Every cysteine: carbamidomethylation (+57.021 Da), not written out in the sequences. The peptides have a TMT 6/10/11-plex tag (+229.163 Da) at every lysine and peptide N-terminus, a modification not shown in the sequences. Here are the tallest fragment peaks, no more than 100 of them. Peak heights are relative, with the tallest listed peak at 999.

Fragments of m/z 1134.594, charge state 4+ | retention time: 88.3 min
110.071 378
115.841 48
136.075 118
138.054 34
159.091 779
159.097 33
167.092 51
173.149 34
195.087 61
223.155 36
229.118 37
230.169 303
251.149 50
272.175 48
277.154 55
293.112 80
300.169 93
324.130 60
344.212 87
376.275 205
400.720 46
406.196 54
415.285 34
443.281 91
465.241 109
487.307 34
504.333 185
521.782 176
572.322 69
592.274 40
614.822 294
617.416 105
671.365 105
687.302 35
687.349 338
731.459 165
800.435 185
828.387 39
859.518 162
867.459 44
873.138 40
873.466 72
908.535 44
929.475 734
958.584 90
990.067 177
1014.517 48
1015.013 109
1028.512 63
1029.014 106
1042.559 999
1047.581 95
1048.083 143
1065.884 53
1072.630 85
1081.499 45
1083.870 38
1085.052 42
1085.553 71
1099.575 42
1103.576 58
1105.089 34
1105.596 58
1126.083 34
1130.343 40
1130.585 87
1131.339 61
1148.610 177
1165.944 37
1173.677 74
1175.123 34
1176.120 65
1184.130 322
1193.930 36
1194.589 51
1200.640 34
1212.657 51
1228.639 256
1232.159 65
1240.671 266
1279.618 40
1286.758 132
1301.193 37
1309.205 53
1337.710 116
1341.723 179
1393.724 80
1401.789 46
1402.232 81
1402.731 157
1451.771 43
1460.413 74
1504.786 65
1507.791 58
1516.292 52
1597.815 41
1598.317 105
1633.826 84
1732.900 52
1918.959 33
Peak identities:
| m/z | ion |
|---|---|
| 376.275 | y1+ +K |
| 504.333 | y2+ +Q |
| 617.416 | y3+ +L |
| 731.459 | y4+ +N |
| 859.518 | y5+ +Q |
| 958.584 | y6+ +V |
| 1072.630 | y7+ +N |
| 1173.677 | y8+ +T |
| 1286.758 | y9+ +L |
| 1401.789 | y10+ +D |
| 908.535 | y12++ +GK |
| 990.067 | y13++ +Y |
| 1047.581 | y14++ +D |
| 1105.089 | y15++ +D |
| 1148.610 | y16++ +S |
| 1184.130 | y17++ +A |
| 1240.671 | y18++ +L |
| 1309.205 | y19++ +H |
| 873.138 | y19+++ |
| 1337.710 | y20++ +G |
| 1402.232 | y21++ +E |
| 1451.771 | y22++ +V |
| 1516.292 | y23++ +E |
| 1597.815 | y24++ +Y |
| 344.212 | b1+ +N |
| 443.281 | b2+ +V |
| 572.322 | b3+ +E |
| 687.349 | b4+ +D |
| 800.435 | b5+ +I |
| 929.475 | b6+ +E |
| 1042.559 | b7+ +L |
| 1228.639 | b8+ +W |
| 1341.723 | b9+ +L |
| 1504.786 | b10+ +Y |
| 1633.826 | b11+ +E |
| 1732.900 | b12+ +V |
| 1918.959 | b14+ +EG |
| 1028.512 | b15++ +H |
| 1085.052 | b16++ +L |
| 1083.870 | b24+++ |
| 487.307 | y2-NH3+ |
| 1175.123 | y17-H2O++ |
| 1232.159 | y18-NH3++ |
| 1393.724 | y21-NH3++ |
| 415.285 | a2+ |
| 1200.640 | a8+ |
| 1130.343 | prec-NH3++++ |
| 167.092 | int. GH-CO |
| 195.087 | int. GH |
| 223.155 | int. HL-CO |
| 229.118 | int. VE |
| 251.149 | int. HL |
| 272.175 | int. LW-CO |
| 277.154 | int. LY |
| 293.112 | int. YE |
| 300.169 | int. LW |
| 324.130 | int. EGH |
| 406.196 | int. LYE |
| 592.274 | int. WLYE |
| 110.071 | imm. H |
| 136.075 | imm. Y |
| 159.091 | imm. W |
| 230.169 | whole tag |
| 873.466 | y19+++ isotope |
| 1029.014 | b15++ isotope |
| 1048.083 | y14++ isotope |
| 1085.553 | b16++ isotope |
| 1105.596 | y15++ isotope |
| 1130.585 | prec-NH3++++ isotope |
| 1402.731 | y21++ isotope |
| 1598.317 | y24++ isotope |
Leading candidate: NVEDIELWLYEVEGHLASDDYGKDLTNVQNLQK [almost certain, 99%]
PTMs: only the fixed ones
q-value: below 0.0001
Protein's organism: Mus musculus
Neutral mass: 4534.347 Da
Stretches of unproven order: G22-K23

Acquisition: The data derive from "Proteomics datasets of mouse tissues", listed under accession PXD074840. This sample is of Mus musculus origin. The sample: strain: C57BL/6N; sex: male and female mixed in TMT set. Digested with trypsin. Mass spectrometer Orbitrap Exploris 240, fragmentation HCD.